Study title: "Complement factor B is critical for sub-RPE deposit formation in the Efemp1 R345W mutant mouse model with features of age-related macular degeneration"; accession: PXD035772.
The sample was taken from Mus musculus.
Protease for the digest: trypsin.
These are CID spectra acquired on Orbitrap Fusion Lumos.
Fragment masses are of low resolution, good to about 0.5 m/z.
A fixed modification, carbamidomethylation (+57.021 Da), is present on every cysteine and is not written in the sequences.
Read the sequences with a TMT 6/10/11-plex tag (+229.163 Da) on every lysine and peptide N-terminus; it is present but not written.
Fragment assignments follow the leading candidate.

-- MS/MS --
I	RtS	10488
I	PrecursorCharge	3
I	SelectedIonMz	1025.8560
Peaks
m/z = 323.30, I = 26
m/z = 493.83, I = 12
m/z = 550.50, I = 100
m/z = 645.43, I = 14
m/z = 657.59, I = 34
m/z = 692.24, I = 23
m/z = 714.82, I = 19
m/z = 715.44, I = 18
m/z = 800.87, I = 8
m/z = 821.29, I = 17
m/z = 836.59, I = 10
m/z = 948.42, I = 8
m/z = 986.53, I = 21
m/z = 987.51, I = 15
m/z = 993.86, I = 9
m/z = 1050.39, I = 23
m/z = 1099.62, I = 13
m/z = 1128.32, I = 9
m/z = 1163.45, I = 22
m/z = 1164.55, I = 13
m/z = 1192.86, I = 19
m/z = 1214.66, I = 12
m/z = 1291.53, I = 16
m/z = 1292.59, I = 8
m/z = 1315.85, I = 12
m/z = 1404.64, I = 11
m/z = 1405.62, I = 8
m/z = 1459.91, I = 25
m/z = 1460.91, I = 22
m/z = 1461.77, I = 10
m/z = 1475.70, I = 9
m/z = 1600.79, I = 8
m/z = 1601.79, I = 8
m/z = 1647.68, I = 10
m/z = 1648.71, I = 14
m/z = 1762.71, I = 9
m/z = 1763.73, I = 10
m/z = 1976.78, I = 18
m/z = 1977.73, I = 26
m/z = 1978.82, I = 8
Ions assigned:
y3 +LRK	645.43
y3(2+)	323.30
y6 +PED	986.53
y6(2+)	493.83
y7 +L	1099.62
y7(2+)	550.50
y8 +D	1214.66
y9(2+) +V	657.59
y10(2+) +D	714.82
y12 +GD	1600.79
y12(2+)	800.87
y13(2+) +A	836.59
y18(2+)	1128.32
y19(2+) +E	1192.86
y21(2+) +MD	1315.85
b4	692.24
b5 +E	821.29
b7 +TQ	1050.39
b8 +I	1163.45
b9 +Q	1291.53
b10 +L	1404.64
b11 +A	1475.70
b13 +GD	1647.68
b14 +D	1762.71
b16 +VD	1976.78
y15-NH3(2+) or y15-H2O(2+)	948.42
y6 13C	987.51
b8 13C	1164.55
b9 13C	1292.59
b10 13C	1405.62
y12 13C	1601.79
b14 13C	1763.73
b16 13C	1977.73
Best candidate: SEMDETQIQLAGDDVDLPEDLRK (confidence 0.99)
Theoretical neutral mass: 3074.5484 Da
Precursor mass error: -0.7 ppm
Intensity explained: 84%
Protein's organism: Mus musculus
Residues the ladder does not order: S1-E2, M3-D4, T6-Q7, G12-D13, P18-D20, L21-K23